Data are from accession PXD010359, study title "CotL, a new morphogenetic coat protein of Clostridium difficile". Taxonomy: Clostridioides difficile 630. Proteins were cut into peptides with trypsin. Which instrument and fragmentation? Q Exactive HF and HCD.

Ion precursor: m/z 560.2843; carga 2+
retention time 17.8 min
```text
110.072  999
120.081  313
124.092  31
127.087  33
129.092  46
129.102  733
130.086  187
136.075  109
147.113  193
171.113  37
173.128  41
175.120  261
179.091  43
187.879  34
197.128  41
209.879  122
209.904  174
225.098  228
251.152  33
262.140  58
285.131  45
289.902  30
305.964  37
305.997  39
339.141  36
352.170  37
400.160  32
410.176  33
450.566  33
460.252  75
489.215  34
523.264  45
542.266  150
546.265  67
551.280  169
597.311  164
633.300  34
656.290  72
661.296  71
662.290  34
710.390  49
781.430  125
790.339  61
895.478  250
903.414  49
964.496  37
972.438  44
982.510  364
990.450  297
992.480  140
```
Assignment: HSNAIHLGDR (prob. 99%)
Formula: C46H74N18O15
Precursor error: -3.6 ppm
Intensity explained: 47%
Backbone bonds with an ion: 7 of 9
Taxon: Clostridioides difficile
Identified fragments: immonium H at 110.072, internal-LG at 171.113, y(1) at 175.120, b(2) at 225.098, internal-IH at 251.152, b(5)²⁺ at 262.140, b(3) at 339.141, b(4) at 410.176, y(4) at 460.252, b(5) at 523.264, precursor-H2O²⁺ at 551.280, y(5) at 597.311, y(6) at 710.390, y(7) at 781.430, y(8) at 895.478, y(9)-H2O at 964.496, y(9) at 982.510